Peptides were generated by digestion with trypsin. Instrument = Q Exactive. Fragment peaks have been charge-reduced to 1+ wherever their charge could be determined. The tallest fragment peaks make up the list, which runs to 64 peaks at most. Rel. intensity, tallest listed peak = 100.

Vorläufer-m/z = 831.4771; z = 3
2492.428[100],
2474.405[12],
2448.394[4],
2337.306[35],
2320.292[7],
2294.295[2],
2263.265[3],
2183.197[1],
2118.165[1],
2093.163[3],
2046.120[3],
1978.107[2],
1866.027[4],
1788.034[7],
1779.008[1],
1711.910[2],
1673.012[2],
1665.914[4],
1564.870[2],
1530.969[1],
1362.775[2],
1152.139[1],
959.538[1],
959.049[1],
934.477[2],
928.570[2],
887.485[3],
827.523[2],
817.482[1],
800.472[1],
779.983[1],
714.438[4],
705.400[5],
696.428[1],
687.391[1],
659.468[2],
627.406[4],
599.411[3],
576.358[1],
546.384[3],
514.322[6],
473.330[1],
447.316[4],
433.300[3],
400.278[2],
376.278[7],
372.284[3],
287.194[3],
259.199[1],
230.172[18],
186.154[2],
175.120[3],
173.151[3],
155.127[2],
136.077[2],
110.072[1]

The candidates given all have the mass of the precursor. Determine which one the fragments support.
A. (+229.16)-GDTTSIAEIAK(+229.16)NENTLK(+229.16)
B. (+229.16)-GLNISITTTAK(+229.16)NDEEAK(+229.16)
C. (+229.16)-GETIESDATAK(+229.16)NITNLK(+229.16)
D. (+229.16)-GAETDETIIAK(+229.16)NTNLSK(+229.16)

B
b and y ions with a match: 2 for A, 23 for B, 2 for C and 2 for D.

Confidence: 0.99
Assigned peaks: parent 2492.428; cleaved tag 230.172; b_13 1788.034; y_1 376.278; b_3 514.322; y_4 705.400; b_5 714.438; y_13 1866.027; b_4 627.406; y_11 1665.914; y_2 447.316; b_1 287.194; b_15 2046.120; a_2 372.284; a_4 599.411; y_15 2093.163; b_2 400.278; b_6 827.523; y_6 934.477; y_8 1362.775; y_10 1564.870; b_7 928.570; b_12 1673.012; y_3 576.358; y_12 1779.008; y_4-H2O 687.391; b_5-H2O 696.428; b_11++ 779.983; a_1 259.199; b_14++ 959.049